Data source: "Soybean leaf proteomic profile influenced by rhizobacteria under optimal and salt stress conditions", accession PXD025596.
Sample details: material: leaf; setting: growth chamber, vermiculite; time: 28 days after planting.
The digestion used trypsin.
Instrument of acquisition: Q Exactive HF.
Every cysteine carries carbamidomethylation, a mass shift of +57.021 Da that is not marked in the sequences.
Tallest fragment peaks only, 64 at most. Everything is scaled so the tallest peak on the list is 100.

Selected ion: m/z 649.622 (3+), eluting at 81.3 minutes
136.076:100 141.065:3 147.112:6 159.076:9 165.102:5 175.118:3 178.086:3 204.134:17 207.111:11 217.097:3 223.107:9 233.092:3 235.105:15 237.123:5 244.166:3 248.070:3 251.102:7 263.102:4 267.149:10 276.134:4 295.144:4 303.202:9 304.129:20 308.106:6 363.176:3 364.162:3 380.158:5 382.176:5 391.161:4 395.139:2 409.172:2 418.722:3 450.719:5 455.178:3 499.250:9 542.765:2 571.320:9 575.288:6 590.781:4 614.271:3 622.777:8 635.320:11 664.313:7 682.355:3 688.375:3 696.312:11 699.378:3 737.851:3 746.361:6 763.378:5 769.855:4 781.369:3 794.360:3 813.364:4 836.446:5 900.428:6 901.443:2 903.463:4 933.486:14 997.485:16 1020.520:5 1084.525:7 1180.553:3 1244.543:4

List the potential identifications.
* GTYSFFCSPHQGAGM(ox)VGK, secure, 99%

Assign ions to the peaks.
136.076: imm Y
141.065: b2-H2O
147.112: y1
159.076: b2
204.134: y2
223.107: int YS-CO
233.092: int YS-H2O
248.070: int CS
251.102: int YS
267.149: int FF-CO
295.144: int FF
303.202: y3
304.129: b3-H2O
308.106: int FC
363.176: int PHQ
382.176: int SFF
391.161: b4-H2O
395.139: int FCS
409.172: b4
418.722: y9-CH4SO²⁺
450.719: y9²⁺
455.178: int FFC
499.250: y10²⁺
542.765: y11²⁺
571.320: y7-CH4SO
590.781: y12-CH4SO²⁺
614.271: y12-NH3²⁺
622.777: y12²⁺
635.320: y7
664.313: y13-CH4SO²⁺
696.312: y13²⁺
699.378: y8-CH4SO
737.851: y14-CH4SO²⁺
746.361: y8-NH3
763.378: y8
769.855: y14²⁺
781.369: y15-CH4SO²⁺
813.364: y15²⁺
900.428: y9
933.486: y10-CH4SO
997.485: y10
1020.520: y11-CH4SO
1084.525: y11
1180.553: y12-CH4SO
1244.543: y12

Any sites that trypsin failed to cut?
No site was missed.

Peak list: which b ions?
b2 and b4.

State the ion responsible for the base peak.
mz=136.076; ion=imm Y; description=the immonium ion of tyrosine

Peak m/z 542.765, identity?
mz=542.765; ion=y11²⁺; description=the last 11 residues (SPHQGAGMVGK), charge 2+